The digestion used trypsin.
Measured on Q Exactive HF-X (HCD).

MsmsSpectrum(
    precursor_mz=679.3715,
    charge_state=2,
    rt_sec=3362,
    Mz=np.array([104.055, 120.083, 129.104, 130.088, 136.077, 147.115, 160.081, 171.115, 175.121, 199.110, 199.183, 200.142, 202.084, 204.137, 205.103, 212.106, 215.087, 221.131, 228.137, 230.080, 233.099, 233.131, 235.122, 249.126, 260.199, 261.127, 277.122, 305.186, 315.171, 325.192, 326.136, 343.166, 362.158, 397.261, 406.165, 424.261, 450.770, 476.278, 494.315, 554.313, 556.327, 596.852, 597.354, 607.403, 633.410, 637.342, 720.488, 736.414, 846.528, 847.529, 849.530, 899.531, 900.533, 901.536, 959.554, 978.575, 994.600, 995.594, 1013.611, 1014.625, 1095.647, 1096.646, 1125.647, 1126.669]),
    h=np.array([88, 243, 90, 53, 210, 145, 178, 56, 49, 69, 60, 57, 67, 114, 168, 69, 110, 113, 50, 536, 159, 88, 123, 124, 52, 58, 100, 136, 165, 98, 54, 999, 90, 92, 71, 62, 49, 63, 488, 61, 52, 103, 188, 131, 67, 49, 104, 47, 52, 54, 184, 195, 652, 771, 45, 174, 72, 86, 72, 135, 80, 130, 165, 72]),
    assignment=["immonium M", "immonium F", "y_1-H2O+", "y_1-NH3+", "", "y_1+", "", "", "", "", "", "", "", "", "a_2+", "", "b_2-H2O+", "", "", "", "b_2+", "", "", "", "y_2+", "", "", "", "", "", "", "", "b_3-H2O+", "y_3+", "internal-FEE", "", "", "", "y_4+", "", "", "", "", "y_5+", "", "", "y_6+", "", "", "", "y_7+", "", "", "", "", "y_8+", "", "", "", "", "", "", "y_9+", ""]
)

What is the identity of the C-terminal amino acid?
Lysine, K.

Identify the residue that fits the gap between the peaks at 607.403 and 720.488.
Gap 113.085: leucine or isoleucine (L/I), residue mass 113.084.

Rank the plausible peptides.
MTFEEILPHLK (0.99)

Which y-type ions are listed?
y1, y2, y3, y4, y5, y6, y7, y8 and y9.